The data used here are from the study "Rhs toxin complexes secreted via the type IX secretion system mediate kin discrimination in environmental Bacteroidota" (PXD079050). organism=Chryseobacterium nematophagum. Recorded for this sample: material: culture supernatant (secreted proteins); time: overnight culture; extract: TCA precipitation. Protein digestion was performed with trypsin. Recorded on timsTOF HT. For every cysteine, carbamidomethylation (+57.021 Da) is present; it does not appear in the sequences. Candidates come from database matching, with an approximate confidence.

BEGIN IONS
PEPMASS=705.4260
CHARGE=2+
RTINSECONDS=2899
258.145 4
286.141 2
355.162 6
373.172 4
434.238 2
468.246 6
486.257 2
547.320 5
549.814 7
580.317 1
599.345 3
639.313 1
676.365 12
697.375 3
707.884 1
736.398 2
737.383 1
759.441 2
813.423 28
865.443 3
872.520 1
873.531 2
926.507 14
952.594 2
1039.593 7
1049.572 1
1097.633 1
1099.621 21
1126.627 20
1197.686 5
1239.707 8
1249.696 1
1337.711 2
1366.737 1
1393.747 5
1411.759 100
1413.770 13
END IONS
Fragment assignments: 759.441 is y7, 872.520 is y8 +I, 549.814 is y10^2+ +PE, 1197.686 is y11 +V, 599.345 is y11^2+
Likeliest peptide: LVVPEINANVLTK
Estimated confidence: 90%
PTMs: none
Molecular formula: C64H112N16O19
Monoisotopic mass: 1408.8290 Da
Precursor error: +6.0 ppm
Cleavages seen: 4 of 12
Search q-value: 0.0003
Observed mass: 1408.837 Da
Order not fixed by the main ion series: L1-V2, P4-E5, N7-K13